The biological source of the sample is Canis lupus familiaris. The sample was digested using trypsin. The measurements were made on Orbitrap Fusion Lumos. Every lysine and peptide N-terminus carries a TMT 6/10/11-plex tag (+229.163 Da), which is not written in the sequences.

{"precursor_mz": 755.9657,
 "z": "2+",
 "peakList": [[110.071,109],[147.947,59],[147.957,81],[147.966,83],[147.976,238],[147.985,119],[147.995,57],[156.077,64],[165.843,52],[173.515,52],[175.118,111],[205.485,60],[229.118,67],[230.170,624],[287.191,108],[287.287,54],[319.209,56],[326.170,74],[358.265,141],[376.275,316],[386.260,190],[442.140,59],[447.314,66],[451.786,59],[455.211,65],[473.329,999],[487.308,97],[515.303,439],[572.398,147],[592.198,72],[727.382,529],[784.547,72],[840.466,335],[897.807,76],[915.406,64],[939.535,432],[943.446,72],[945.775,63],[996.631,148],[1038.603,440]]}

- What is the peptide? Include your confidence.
    GVEPDIVVPK (almost certain)

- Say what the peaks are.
  y1 +K 376.275, y2 +P 473.329, y3 +V 572.398, y5 +IV 784.547, y7 +PD 996.631, b1 +G 287.191, b2 +V 386.260, b3 +E 515.303, b5 +PD 727.382, b6 +I 840.466, b7 +V 939.535, b8 +V 1038.603, a2 358.265, a3 487.308, int(VE) 229.118, int(VEP) 326.170, int(EPDI) 455.211, cleaved tag 230.170